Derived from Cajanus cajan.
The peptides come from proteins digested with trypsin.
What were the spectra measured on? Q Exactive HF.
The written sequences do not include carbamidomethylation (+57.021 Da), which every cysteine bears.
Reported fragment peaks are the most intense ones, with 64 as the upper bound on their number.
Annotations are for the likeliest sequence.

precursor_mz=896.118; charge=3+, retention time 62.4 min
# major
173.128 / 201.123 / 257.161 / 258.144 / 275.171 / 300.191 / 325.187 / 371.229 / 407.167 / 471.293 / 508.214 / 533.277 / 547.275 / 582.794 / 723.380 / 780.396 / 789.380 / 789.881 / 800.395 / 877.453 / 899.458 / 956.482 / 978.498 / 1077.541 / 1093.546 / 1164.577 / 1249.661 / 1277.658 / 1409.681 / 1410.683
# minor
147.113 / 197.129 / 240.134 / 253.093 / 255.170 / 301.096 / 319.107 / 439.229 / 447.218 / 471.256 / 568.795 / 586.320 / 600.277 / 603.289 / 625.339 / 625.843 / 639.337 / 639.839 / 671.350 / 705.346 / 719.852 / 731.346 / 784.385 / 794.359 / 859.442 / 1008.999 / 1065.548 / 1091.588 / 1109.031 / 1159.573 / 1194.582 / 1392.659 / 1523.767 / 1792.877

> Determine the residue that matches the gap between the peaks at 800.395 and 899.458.
Between the peaks lies a gap of 99.063, matching valine (V), for which the residue mass is 99.068.

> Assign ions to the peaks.
147.113: y1 +K
275.171: y2 +Q
471.293: y4 +PV
586.320: y5 +D
723.380: y6 +H
780.396: y7 +G
877.453: y8 +P
439.229: y8²⁺
978.498: y9 +T
1091.588: y10 +L
1249.661: y12 +GT
1409.681: y13 +C
705.346: y13²⁺
201.123: b2 +SL
300.191: b3 +V
371.229: b4 +A
671.350: b6 +YH
800.395: b7 +E
899.458: b8 +V
956.482: b9 +G
1093.546: b10 +H
547.275: b10²⁺
1164.577: b11 +A
582.794: b11²⁺
1277.658: b12 +I
639.337: b12²⁺
257.161: y2-H2O
258.144: y2-NH3
859.442: y8-H2O
1392.659: y13-NH3
789.380: b15-H2O²⁺
173.128: a2
1065.548: a10
197.129: internal PV
253.093: internal HD
301.096: internal CGT-H2O
319.107: internal CGT
325.187: internal PVQ
407.167: internal PGHD
603.289: internal PGHDPV
639.839: b12²⁺ M+1
789.881: b15-H2O²⁺ M+1
1410.683: y13 M+1

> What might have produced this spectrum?
SLVAYHEVGHAICGTLTPGHDPVQK
Estimated probability: 99%

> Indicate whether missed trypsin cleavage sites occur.
The peptide contains none.

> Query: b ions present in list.
b2, b3, b4, b6, b7, b8, b9, b10, b11 and b12.

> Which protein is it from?
AAA+ ATPase domain-containing protein (KK1_016877, A0A151T5N6), residues 486 to 510.

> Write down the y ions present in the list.
y1, y2, y4, y5, y6, y7, y8, y9, y10, y12 and y13.